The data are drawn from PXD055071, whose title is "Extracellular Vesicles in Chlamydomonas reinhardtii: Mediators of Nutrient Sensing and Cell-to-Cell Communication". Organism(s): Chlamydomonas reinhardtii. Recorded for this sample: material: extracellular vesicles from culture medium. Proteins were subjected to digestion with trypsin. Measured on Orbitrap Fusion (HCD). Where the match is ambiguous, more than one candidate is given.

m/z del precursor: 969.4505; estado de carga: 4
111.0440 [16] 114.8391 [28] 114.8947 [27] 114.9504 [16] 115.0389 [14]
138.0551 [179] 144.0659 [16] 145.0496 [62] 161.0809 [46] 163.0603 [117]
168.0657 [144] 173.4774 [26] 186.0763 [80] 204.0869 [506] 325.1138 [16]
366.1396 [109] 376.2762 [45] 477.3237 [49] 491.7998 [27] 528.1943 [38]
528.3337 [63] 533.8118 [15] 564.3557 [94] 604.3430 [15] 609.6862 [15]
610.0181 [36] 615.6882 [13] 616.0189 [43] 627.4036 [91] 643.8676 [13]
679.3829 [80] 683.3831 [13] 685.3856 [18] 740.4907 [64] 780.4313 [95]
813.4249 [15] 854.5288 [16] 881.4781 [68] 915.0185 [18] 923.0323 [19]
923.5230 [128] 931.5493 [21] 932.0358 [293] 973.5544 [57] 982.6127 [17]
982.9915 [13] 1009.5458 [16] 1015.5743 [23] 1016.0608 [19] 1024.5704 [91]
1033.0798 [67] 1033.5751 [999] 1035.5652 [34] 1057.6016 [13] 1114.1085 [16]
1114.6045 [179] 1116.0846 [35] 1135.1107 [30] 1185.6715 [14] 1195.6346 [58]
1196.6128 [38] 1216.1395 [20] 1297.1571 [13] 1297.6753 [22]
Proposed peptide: [TMT6plex]-GGAIVLNQTTDSTK[TMT6plex], glycosylated (about 2011 Da of glycan, composition uncertain), taking the precursor as the M+1 isotope peak
Match probability: 90%
Observed mass: 3873.773 Da
Interpreted peaks:
138.0551	HexNAc fragment
144.0659	HexNAc fragment
168.0657	HexNAc-2H2O
186.0763	HexNAc-H2O
204.0869	HexNAc
366.1396	HexHexNAc
376.2762	y1
477.3237	y2
528.1943	Hex2HexNAc
528.3337	b4
564.3557	y3
627.4036	b5
679.3829	y4
740.4907	b6
780.4313	y5
854.5288	b7
881.4781	y6
932.0358	Y0 2+
1009.5458	y7
1033.5751	Y1 2+
1135.1107	Y2 2+
1216.1395	Y3 2+
1297.1571	Y4 2+